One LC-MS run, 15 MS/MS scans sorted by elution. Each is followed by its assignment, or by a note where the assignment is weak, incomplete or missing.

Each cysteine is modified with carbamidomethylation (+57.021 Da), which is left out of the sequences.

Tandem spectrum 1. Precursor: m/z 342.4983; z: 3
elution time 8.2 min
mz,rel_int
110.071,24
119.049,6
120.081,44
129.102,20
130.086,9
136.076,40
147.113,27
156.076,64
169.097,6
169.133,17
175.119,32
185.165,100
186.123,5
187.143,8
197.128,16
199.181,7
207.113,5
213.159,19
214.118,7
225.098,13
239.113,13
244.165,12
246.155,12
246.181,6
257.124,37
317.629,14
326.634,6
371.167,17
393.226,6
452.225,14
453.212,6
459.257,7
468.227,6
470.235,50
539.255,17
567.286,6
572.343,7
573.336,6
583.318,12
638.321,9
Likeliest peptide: YSHASSFAR
Reliability: 0.99
Molecular formula: C45H64N14O14
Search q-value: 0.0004
Precursor neutral mass: 1024.473 Da
Annotation:
175.119,y1+ +R
246.155,y2+ +A
393.226,y3+ +F
567.286,y5+ +SS
638.321,y6+ +A
110.071,immonium H
120.081,immonium F
136.076,immonium Y

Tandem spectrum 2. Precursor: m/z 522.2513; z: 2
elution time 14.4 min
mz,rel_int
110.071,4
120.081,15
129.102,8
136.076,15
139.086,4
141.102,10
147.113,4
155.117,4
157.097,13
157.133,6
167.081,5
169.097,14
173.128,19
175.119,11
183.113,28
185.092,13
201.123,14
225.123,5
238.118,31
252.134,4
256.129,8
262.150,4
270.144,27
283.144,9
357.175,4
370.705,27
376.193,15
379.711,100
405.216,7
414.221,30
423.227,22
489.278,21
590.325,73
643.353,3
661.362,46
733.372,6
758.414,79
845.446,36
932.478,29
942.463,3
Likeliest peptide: FYTEVQEK
Reliability: 0.90
Molecular formula: C48H70N10O16
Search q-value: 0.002
Precursor neutral mass: 1042.488 Da
Annotation:
147.113,y1+ +K
733.372,y6+
129.102,y1-H2O+
283.144,a2+
120.081,immonium F
136.076,immonium Y

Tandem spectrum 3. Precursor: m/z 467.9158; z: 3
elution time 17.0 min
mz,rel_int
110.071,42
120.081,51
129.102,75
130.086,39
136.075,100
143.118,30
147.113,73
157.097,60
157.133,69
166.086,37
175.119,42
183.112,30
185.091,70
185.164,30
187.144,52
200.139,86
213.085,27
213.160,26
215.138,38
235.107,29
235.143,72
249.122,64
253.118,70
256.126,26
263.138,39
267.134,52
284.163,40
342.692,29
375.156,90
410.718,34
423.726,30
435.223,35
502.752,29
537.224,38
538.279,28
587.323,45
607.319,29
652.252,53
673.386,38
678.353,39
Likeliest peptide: NLVATEEDINRK
Reliability: 0.90
Molecular formula: C58H100N18O22
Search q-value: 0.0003
Precursor neutral mass: 1400.726 Da
Annotation:
147.113,y1+ +K
502.752,y8++
538.279,y9++ +A
129.102,y1-H2O+
130.086,y1-NH3+
200.139,a2+

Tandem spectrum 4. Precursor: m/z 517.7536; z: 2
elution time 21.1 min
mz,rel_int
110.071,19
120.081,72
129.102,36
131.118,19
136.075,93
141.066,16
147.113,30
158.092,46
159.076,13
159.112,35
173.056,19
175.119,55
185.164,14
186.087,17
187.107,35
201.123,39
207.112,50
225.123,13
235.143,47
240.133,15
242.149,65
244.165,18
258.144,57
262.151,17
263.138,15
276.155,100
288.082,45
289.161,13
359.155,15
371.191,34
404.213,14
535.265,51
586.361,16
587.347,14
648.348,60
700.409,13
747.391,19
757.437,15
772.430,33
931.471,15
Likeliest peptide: GDDVICISR
Reliability: 0.45
Other candidates: GDDVICLSR 0.45
Precursor neutral mass: 1033.493 Da
Annotation, assuming the first:
175.119,y1+ +R
262.151,y2+ +S
535.265,y4+ +CI
648.348,y5+ +I
173.056,b2+ +GD
288.082,b3+ +D
158.092,y1-NH3+

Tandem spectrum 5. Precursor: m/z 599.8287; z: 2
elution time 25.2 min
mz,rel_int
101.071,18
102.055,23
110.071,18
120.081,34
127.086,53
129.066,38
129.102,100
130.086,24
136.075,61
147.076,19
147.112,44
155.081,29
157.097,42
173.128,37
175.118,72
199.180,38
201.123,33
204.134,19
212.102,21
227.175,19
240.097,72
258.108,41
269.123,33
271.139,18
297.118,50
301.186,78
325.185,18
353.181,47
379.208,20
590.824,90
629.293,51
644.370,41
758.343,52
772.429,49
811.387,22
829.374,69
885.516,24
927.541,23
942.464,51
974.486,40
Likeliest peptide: QGGALQNELIR
Reliability: 0.90
Molecular formula: C50H87N17O17
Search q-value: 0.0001
Precursor neutral mass: 1197.643 Da
Annotation:
175.118,y1+ +R
644.370,y5+
772.429,y6+ +Q
885.516,y7+ +L
297.118,b4-NH3+
101.071,a1+
590.824,precursor-H2O++
102.055,immonium E

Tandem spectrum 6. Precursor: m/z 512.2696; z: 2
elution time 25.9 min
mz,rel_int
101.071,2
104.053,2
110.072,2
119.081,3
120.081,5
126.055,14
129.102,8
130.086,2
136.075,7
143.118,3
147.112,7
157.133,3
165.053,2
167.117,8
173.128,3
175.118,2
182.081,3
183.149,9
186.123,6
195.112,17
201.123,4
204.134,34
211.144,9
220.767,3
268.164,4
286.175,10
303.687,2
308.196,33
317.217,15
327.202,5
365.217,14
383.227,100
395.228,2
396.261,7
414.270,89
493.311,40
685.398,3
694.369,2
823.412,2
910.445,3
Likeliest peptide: LSEEGITFK
Reliability: 0.90
Molecular formula: C46H74N10O16
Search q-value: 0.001
Precursor neutral mass: 1022.525 Da
Annotation:
147.112,y1+ +K
395.228,y3+ +TF
694.369,y6+ +EGI
823.412,y7+ +E
910.445,y8+ +S
201.123,b2+ +LS
129.102,y1-H2O+
130.086,y1-NH3+
173.128,a2+
120.081,immonium F

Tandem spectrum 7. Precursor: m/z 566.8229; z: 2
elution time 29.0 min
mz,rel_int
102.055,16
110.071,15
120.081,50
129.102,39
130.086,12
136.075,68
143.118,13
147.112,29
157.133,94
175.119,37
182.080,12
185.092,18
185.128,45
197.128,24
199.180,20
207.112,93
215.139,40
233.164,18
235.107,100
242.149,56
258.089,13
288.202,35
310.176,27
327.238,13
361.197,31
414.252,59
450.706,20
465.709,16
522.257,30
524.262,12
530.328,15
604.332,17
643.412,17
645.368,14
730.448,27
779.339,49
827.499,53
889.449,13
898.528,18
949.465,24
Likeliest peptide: LVFLGDQGVGK
Reliability: 0.70
Precursor neutral mass: 1131.631 Da
Annotation:
147.112,y1+ +K
530.328,b5+
645.368,b6+ +D
129.102,y1-H2O+
130.086,y1-NH3+
120.081,immonium F

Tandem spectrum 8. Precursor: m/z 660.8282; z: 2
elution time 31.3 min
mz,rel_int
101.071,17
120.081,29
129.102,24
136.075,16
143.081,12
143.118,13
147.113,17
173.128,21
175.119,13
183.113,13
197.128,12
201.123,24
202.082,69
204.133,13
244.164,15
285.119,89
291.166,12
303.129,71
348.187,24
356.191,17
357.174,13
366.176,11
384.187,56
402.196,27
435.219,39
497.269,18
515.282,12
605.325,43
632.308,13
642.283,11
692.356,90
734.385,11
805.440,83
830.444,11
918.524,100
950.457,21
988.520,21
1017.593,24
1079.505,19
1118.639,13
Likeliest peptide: AAVESEMEVLSR
Reliability: 0.90
Molecular formula: C54H93N15O21S
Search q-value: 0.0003
Precursor neutral mass: 1319.642 Da
Annotation:
175.119,y1+ +R
734.385,y6+
950.457,y8+ +SE
1079.505,y9+ +E
143.081,b2+ +AA
Likely co-fragmented peptide: SNTVLLSGLSGSGK, charge 2, m/z 660.36; its peaks: y1+ 147.113, b2+ 202.082, y2+ 204.133, y3+ 291.166, b3+ 303.129, y4+ 348.187, b4+ 402.196, y5+ 435.219, b5+ 515.282, y7+ 605.325, y8+ 692.356, y9+ 805.440, y10+ 918.524, y11+ 1017.593, y12+ 1118.639

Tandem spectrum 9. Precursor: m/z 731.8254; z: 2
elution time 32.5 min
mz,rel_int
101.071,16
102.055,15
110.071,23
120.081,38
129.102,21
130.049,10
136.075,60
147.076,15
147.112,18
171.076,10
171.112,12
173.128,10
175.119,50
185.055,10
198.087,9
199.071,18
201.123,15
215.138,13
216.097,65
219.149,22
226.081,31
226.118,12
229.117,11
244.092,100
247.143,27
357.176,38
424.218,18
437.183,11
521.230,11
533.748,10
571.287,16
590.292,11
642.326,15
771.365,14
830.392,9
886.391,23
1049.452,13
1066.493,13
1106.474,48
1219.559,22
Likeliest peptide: NELGYDEAFNYK
Reliability: 0.99
Molecular formula: C66H91N15O23
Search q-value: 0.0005
Precursor neutral mass: 1461.636 Da
Annotation:
147.112,y1+ +K
424.218,y3+ +NY
571.287,y4+ +F
642.326,y5+ +A
771.365,y6+ +E
886.391,y7+ +D
1049.452,y8+ +Y
1106.474,y9+ +G
1219.559,y10+ +L
244.092,b2+ +NE
357.176,b3+ +L
129.102,y1-H2O+
226.081,b2-H2O+
216.097,a2+
171.112,internal LG
102.055,immonium E
120.081,immonium F
136.075,immonium Y

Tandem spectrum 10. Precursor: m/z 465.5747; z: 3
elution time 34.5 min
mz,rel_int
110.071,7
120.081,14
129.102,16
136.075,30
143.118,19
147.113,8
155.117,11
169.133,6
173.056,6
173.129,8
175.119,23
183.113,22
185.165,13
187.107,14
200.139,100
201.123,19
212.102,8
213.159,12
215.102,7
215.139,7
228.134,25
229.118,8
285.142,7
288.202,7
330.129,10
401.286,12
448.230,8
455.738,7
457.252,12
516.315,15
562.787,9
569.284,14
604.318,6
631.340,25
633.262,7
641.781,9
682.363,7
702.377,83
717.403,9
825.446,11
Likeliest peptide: GIPNLVMVDDHGK
Reliability: 0.60
Precursor neutral mass: 1393.702 Da
Annotation:
147.113,y1+ +K
129.102,y1-H2O+
187.107,y2-NH3+
143.118,a2+
110.071,immonium H

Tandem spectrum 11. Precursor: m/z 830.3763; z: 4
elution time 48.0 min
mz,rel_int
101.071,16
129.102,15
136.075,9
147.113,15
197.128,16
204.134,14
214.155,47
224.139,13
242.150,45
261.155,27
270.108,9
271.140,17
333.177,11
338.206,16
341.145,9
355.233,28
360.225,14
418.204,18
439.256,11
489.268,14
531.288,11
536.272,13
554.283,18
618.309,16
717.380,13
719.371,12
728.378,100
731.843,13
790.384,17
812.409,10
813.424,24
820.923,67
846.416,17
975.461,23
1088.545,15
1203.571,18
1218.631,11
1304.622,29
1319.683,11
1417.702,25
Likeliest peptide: DATAAGVYVHYYEDEATPTGTCGVCVLGGER
Reliability: 0.60
Precursor neutral mass: 3317.476 Da
Annotation:
418.204,y4+
531.288,y5+ +L
790.384,y7+ +CV
731.843,y14++
270.108,b3-H2O+
341.145,b4-H2O+
136.075,immonium Y

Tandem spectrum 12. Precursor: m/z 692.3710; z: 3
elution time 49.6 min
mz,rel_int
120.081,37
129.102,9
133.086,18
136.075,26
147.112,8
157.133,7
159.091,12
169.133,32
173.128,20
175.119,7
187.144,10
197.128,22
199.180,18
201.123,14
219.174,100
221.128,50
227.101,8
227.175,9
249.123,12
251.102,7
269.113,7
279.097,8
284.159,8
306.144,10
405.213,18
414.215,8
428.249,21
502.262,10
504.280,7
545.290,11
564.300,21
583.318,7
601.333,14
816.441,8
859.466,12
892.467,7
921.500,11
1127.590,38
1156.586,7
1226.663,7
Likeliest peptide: TFPVSAFVVPEVEKPATEK
Reliability: 0.90
Molecular formula: C97H151N21O29
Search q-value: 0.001
Precursor neutral mass: 2074.091 Da
Annotation:
147.112,y1+ +K
545.290,y5+
1127.590,y10+
564.300,y10++
1226.663,y11+ +V
249.123,b2+ +TF
129.102,y1-H2O+
221.128,a2+
284.159,internal PVS
306.144,internal SAF
405.213,internal VSAF
502.262,internal PVSAF
601.333,internal PVSAFV
120.081,immonium F

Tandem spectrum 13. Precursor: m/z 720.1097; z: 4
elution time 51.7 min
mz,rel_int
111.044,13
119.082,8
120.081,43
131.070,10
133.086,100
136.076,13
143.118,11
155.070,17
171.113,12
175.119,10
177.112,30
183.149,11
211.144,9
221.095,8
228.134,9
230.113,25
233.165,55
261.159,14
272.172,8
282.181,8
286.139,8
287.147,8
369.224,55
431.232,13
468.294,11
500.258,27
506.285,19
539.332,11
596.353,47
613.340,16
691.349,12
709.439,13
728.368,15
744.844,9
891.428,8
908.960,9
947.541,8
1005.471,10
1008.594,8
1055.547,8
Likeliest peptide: FIPSNTFAHYDQVLDTTAM[+15.9949]LGAVPPR
Reliability: 0.90
Molecular formula: C130H197N33O39S
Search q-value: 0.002
Precursor neutral mass: 2876.410 Da
Annotation:
175.119,y1+ +R
272.172,y2+ +P
369.224,y3+ +P
468.294,y4+ +V
539.332,y5+ +A
596.353,y6+ +G
709.439,y7+ +L
261.159,b2+ +FI
233.165,a2+
228.134,internal GAV
120.081,immonium F
136.076,immonium Y

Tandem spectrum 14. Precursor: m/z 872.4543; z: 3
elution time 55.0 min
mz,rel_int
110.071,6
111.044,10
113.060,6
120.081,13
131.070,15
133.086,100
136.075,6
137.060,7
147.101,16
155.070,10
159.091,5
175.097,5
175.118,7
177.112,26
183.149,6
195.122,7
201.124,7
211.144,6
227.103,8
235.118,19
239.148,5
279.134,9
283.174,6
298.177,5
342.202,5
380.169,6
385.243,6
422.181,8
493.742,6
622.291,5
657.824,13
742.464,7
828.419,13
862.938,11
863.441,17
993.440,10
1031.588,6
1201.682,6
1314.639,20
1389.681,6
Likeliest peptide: VCCLGLTSLLALPGGQFPDEALQR
Reliability: 0.60
Precursor neutral mass: 2614.341 Da
Annotation:
175.118,y1+ +R
828.419,y7+
1314.639,y12+
657.824,y12++
120.081,immonium F

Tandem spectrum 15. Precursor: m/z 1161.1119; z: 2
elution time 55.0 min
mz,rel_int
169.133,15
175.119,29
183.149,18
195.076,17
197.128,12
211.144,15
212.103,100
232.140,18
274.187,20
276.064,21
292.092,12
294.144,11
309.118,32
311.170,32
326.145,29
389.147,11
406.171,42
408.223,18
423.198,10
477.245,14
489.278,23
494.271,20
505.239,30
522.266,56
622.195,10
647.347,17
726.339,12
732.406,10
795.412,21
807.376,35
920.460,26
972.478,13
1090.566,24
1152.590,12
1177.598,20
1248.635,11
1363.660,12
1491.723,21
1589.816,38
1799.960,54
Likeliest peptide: NPNPVPIPLIDVNYLVESDGR
Reliability: 0.90
Molecular formula: C104H165N27O33
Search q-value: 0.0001
Precursor neutral mass: 2320.209 Da
Annotation:
175.119,y1+ +R
232.140,y2+ +G
1589.816,y14+
795.412,y14++
1799.960,y16+ +PI
212.103,b2+ +NP
326.145,b3+ +N
423.198,b4+ +P
522.266,b5+ +V
732.406,b7+ +PI
195.076,b2-NH3+
309.118,b3-NH3+
406.171,b4-NH3+
505.239,b5-NH3+
494.271,a5+
1152.590,precursor-NH3++
169.133,internal PV-CO
183.149,internal PI-CO
197.128,internal PV
211.144,internal PI
311.170,internal NPV
408.223,internal PNPV
Likely co-fragmented peptide: FVPSQEGNICSVCDLAVIGADASGLLCSASQVR, charge 3, m/z 1160.89; its peaks: y2+ 274.187, y4+ 489.278, y6+ 647.347, y7+ 807.376, y8+ 920.460, b9+ 972.478, y10+ 1090.566, y11+ 1177.598, y12+ 1248.635, y13+ 1363.660, y15+ 1491.723

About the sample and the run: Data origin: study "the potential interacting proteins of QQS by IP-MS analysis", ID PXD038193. The sample analysed here came from Arabidopsis thaliana. Recorded for this sample: material: anthers; time: flower stage 12-15; genotype: QQS overexpression (35S:QQS-Flag); extract: anti-FLAG immunoprecipitation. The sample was digested using trypsin. How were the spectra acquired? On LTQ, using HCD.